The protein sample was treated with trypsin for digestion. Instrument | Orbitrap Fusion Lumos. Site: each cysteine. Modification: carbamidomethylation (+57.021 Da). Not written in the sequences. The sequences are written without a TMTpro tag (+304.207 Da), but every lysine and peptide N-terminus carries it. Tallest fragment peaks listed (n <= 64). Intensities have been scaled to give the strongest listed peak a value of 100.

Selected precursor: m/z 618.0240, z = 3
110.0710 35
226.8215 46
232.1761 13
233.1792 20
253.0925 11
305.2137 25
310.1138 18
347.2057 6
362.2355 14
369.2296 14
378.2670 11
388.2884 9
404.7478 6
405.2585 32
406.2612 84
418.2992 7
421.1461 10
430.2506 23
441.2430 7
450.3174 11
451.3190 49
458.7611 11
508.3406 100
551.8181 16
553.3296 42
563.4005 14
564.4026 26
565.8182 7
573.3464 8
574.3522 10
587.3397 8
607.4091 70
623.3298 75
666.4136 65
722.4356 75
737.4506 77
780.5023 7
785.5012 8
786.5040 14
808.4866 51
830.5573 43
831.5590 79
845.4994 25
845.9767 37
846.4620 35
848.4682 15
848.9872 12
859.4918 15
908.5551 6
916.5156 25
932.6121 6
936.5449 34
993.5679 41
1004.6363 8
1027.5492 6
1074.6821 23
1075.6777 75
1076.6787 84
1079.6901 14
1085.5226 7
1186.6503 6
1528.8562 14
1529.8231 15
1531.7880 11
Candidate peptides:
- TFIAAQGHDVGK, 99%
Explained intensity: 54%
Bond coverage: 11 of 11
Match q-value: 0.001
Measured neutral mass: 1851.050 Da
Order taken from the database: none
Identified fragments: y2 = 508.3406; b1 = 406.2612; b4 = 737.4506; y4 = 722.4356; b9++ = 623.3298; y3 = 607.4091; b3 = 666.4136; b5 = 808.4866; y1 = 451.3190; b2 = 553.3296; b7 = 993.5679; immonium H = 110.0710; b6 = 936.5449; y6 = 916.5156; whole tag = 305.2137; y5++ = 430.2506; internal GHD = 310.1138; y5 = 859.4918; a1 = 378.2670; internal HD = 253.0925; y6++ = 458.7611; b8++ = 565.8182; y9 = 1186.6503; a6 = 908.5551; y7-NH3 = 1027.5492